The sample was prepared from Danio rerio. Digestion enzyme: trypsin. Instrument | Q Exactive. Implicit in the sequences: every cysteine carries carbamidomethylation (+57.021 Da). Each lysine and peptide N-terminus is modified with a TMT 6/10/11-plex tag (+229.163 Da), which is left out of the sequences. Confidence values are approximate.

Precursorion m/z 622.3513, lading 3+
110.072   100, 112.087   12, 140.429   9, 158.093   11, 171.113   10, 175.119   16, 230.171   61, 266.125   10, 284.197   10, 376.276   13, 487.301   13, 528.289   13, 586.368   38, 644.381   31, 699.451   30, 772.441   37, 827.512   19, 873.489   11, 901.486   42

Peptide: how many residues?
Number of residues: 15.

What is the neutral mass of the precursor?
(m/z − 1.00728) × 3 = 1864.032 Da.

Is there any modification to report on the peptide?
Nope.

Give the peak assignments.
175.119 -> y1 | 487.301 -> y5 | 586.368 -> y6 | 699.451 -> y7 | 827.512 -> y8 | 644.381 -> b4 | 772.441 -> b5 | 901.486 -> b6 | 158.093 -> y1-NH3 | 873.489 -> a6 | 171.113 -> internal VA | 266.125 -> internal HQ | 284.197 -> internal IVA | 110.072 -> immonium H | 112.087 -> immonium R-NH3 | 230.171 -> tag ion

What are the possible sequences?
1) TLAEQEHQIVAVAAR [0.99]